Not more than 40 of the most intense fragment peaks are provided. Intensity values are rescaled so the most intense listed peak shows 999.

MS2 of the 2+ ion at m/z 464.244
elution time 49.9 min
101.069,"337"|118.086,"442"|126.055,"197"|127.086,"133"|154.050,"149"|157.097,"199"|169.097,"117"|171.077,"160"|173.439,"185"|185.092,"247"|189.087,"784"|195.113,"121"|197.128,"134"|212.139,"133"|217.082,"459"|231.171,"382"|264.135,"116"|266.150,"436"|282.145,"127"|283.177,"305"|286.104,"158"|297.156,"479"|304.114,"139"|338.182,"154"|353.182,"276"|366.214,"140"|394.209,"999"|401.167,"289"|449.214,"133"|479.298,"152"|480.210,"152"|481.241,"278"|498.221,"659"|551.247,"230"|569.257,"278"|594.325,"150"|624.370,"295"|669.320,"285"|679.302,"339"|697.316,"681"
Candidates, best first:
1) SESPPAQLV	0.99
Modified residues: none | Chemical formula: C40H66N10O15 | Theoretical neutral mass: 926.4709 Da | Cleavages seen: 7 of 8 | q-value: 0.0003 | Protein: KICSTOR complex protein SZT2 (SZT2, Q5T011) | Position in protein: 3402-3410 | Taxon: Homo sapiens
Matched peaks:
ion	m/z
y1	118.09
internal-SP-CO	157.10
internal-PA	169.10
internal-SP	185.09
a2	189.09
internal-PP	195.11
b2	217.08
y2	231.17
internal-SPP-H2O	264.14
internal-PPA	266.15
internal-SPP	282.15
b3-H2O	286.10
internal-PAQ	297.16
b3	304.11
internal-SPPA	353.18
internal-PPAQ	394.21
b4	401.17
b5-H2O	480.21
b5	498.22
b6-H2O	551.25
b6	569.26
y6	624.37
a7	669.32
b7-H2O	679.30
b7	697.32

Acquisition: This one is from Homo sapiens. No protease digestion was performed before the peptides were measured. Instrument = Orbitrap Fusion.